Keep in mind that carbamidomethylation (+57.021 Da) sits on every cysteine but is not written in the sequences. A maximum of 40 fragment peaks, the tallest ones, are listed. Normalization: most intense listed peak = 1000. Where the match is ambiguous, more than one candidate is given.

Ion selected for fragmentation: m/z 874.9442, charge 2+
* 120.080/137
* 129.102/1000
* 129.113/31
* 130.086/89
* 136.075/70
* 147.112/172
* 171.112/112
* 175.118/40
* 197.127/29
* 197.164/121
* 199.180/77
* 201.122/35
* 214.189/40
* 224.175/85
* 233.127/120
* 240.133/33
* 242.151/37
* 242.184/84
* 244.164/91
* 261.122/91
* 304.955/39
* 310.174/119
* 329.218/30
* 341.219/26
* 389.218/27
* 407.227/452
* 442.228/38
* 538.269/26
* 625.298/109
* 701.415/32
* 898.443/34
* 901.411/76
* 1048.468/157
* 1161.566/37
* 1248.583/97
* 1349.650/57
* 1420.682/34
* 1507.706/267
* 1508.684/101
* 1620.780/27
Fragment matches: 147.11 y1 | 310.17 y2 | 407.23 y3 | 538.27 y4 | 625.30 y5 | 901.41 y7 | 1048.47 y8 | 1161.57 y9 | 1248.58 y10 | 1349.65 y11 | 1420.68 y12 | 1507.71 y13 | 1620.78 y14 | 242.18 b2 | 329.22 b3 | 701.42 b7 | 129.10 y1-H2O | 130.09 y1-NH3 | 389.22 y3-H2O | 224.18 b2-H2O | 214.19 a2 | 201.12 int(IS) | 233.13 int(PY-CO) | 261.12 int(PY) | 120.08 immonium F | 136.08 immonium Y
Rank 1: KISATSIFFESMPYK (0.99)
Modified residues: none; Molecular formula: C82H125N17O23S; Share of listed intensity explained: 81%; Cleavages seen: 13 of 14; Protein match: Serine hydroxymethyltransferase, cytosolic (Shmt1, P50431); Location: 153-167; Organism: Mus musculus; Precursor neutral mass: 1747.874 Da; Order not fixed by the main ion series: F9-E10

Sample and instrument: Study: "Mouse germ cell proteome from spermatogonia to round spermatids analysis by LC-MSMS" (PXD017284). This one is from Mus musculus. Experimental condition: material: male germ cells; fraction: fraction 5. The digestion used trypsin. Instrument = Q Exactive HF; fragmentation = HCD.